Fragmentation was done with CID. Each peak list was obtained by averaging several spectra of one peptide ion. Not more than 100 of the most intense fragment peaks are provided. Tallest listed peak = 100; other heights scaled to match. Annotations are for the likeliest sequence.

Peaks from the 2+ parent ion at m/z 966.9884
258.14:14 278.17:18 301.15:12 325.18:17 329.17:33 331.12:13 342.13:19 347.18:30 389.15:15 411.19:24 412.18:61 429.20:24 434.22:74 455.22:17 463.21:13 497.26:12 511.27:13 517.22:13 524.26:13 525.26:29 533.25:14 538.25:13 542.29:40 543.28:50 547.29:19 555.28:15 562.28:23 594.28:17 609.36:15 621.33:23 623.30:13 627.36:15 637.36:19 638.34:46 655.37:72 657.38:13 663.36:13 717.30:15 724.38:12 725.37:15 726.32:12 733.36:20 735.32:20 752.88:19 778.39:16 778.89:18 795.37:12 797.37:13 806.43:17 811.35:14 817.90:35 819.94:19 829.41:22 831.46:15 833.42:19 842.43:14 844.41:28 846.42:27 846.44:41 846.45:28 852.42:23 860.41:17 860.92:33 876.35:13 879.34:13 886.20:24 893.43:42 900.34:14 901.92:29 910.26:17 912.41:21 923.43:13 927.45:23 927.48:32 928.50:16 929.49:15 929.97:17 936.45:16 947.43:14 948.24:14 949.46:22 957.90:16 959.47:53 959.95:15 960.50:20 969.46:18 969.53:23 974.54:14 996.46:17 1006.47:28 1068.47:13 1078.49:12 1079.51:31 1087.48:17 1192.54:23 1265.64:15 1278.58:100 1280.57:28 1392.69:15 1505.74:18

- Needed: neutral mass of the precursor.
  1931.962 Da, the result of (m/z minus 1.00728) times 2.

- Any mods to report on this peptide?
  Yes; carbamidomethylation on C10.

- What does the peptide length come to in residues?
  Residue count: 18.

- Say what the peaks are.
  - 347.18: y3
- 434.22: y4
- 547.29: y5
- 733.36: y7
- 846.45: y8
- 1006.47: y9
- 1278.58: y12
- 752.88: y14++
- 860.41: y16++
- 301.15: b3
- 429.20: b4
- 542.29: b5
- 655.37: b6
- 927.48: b9
- 1087.48: b10
- 258.14: y2-H2O
- 329.17: y3-H2O
- 829.41: y8-NH3
- 411.19: b4-H2O
- 412.18: b4-NH3
- 524.26: b5-H2O
- 525.26: b5-NH3
- 637.36: b6-H2O
- 638.34: b6-NH3
- 724.38: b7-H2O
- 725.37: b7-NH3
- 389.15: internal-C[Carbamidomethyl]ID
- 860.92: y16++ isotope

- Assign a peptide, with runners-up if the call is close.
  VNSQLISNAC[Carbamidomethyl]IDALSAEK
Confidence in the match: almost certain
Other possibilities: none close

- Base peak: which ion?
  m/z 1278.58 corresponds to y12, i.e. the last 12 residues (SNACIDALSAEK), charge 1+.

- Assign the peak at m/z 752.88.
  That's y14++ at m/z 752.88, in other words the last 14 residues (LISNACIDALSAEK), charge 2+.